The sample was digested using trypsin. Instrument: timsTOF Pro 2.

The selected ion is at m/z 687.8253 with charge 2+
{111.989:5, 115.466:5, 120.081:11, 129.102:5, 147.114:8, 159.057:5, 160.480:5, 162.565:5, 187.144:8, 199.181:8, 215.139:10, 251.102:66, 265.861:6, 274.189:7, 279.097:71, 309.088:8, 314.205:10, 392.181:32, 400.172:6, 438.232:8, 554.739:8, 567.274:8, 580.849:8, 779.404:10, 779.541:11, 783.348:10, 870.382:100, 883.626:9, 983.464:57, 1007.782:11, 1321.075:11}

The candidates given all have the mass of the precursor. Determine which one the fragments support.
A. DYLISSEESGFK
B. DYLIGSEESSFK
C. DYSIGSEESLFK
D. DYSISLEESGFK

Option A, DYLISSEESGFK. Looking at matched b and y ions, we get 8 for A, 5 for B, 2 for C and 4 for D.

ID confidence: secure, 99%
Peak assignments:
- 147.114: y_1
- 438.232: y_4
- 567.274: y_5
- 783.348: y_7
- 870.382: y_8
- 983.464: y_9
- 279.097: b_2
- 392.181: b_3
- 129.102: y_1-H2O
- 251.102: a_2
- 314.205: LIS internal
- 120.081: imm. F